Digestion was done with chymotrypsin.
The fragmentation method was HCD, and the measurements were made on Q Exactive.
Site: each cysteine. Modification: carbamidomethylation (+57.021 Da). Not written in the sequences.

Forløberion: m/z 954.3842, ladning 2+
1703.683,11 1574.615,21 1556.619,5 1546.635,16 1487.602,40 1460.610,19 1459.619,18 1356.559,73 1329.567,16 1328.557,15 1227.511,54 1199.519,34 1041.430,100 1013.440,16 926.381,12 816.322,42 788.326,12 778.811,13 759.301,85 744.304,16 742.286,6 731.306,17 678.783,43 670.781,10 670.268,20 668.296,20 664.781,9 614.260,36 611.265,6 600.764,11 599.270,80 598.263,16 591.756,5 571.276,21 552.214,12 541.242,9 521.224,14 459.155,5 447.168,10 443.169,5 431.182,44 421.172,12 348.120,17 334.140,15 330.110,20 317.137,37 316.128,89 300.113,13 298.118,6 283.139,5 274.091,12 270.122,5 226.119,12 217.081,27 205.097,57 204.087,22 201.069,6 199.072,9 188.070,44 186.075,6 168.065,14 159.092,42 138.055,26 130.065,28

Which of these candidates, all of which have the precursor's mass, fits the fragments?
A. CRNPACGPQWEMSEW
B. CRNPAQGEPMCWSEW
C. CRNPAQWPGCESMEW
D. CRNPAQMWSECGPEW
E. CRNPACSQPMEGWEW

CRNPACGPQWEMSEW, choice A.

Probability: 99%
Matched peaks: Imm-W at 159.09 | int SE-H2O at 199.07 | y1 at 205.10 | int SE at 217.08 | int PQ at 226.12 | int NPA at 283.14 | b2-NH3 at 300.11 | y2-H2O at 316.13 | b2 at 317.14 | int EMS-H2O at 330.11 | y2 at 334.14 | int EMS at 348.12 | y3 at 421.17 | b3 at 431.18 | int NPAC at 443.17 | int WEM at 447.17 | b9(2+) at 521.22 | int PQWE at 541.24 | y4 at 552.21 | a5 at 571.28 | b5 at 599.27 | int PACGPQ at 611.27 | b10(2+) at 614.26 | b11-NH3(2+) at 670.27 | b11(2+) at 678.78 | a6 at 731.31 | b6-NH3 at 742.29 | b12(2+) at 744.30 | b6 at 759.30 | b13-H2O(2+) at 778.81 | a7 at 788.33 | b7 at 816.32 | a9 at 1013.44 | b9 at 1041.43 | a10 at 1199.52 | b10 at 1227.51 | a11 at 1328.56 | a11+i at 1329.57 | b11 at 1356.56 | b12 at 1487.60 | a13 at 1546.64 | b13-H2O at 1556.62 | b13 at 1574.62 | b14 at 1703.68